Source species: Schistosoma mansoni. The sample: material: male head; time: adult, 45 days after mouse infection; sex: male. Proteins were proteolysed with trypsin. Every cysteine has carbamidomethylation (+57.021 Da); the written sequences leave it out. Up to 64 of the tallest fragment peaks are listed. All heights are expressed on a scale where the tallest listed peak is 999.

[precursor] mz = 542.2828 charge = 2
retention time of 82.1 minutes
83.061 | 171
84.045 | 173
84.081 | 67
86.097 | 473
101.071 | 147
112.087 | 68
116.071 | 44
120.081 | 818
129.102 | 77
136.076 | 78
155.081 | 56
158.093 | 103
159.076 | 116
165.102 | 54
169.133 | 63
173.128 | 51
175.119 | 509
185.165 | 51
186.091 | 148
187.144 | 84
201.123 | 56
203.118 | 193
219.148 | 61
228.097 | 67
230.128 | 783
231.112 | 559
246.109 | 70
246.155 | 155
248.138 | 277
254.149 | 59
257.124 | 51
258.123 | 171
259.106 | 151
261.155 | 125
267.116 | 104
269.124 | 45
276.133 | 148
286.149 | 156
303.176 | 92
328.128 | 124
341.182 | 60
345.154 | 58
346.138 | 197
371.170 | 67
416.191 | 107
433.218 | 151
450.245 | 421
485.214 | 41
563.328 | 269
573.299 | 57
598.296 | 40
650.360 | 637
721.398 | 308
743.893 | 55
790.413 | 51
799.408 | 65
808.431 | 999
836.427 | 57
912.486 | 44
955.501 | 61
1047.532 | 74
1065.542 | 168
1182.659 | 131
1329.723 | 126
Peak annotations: 84.045 = Q-NH3 immonium, 86.097 = L/I immonium, 101.071 = a1, 112.087 = R-NH3 immonium, 120.081 = F immonium, 158.093 = y1-NH3, 159.076 = int(SA), 173.128 = int(SI-CO), 175.119 = y1, 201.123 = int(SI), 228.097 = int(SAS-H2O), 246.109 = int(SAS), 248.138 = a2, 258.123 = b2-H2O, 259.106 = b2-NH3, 276.133 = b2, 286.149 = y2-NH3, 303.176 = y2, 345.154 = b3-H2O, 346.138 = b3-NH3, 416.191 = b4-H2O, 433.218 = y3-NH3, 450.245 = y3, 563.328 = y4, 650.360 = y5, 721.398 = y6, 790.413 = y7-H2O, 808.431 = y7, 955.501 = y8
First choice: QFSASIFQR (confident)
Monoisotopic mass: 1082.5509 Da; Precursor error: +0.1 ppm; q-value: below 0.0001; Protein's organism: Schistosoma mansoni; Order taken from the database: none